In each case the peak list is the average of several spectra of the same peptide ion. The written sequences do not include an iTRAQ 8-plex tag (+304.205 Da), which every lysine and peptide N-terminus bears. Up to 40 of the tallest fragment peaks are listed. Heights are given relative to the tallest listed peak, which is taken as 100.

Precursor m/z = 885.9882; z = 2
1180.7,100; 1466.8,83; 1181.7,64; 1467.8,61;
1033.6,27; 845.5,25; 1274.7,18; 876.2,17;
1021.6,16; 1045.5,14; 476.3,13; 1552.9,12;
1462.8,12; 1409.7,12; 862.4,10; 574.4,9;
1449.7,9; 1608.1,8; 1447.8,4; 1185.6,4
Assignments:
  845.5 y7
  1033.6 y9
  1180.7 y10
  1409.7 y12
  476.3 b2
  574.4 b3-NH3
  1021.6 b7-H2O
  1185.6 b8-NH3
  1466.8 b11-NH3
  1181.7 y10 M+1
  1467.8 b11-NH3 M+1
Interpretation: GNDFSTLYAPLIR (0.90)
Molecular formula: C74[13C]7H127N20[15N]O23
From protein: Ribulose bisphosphate carboxylase/oxygenase activase, chloroplastic (RCA, P10896)
Residues: 284-296

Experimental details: The sample was prepared from Arabidopsis thaliana. Dissociation method: CID. Low-resolution MS/MS; allow 0.5 m/z on fragment masses.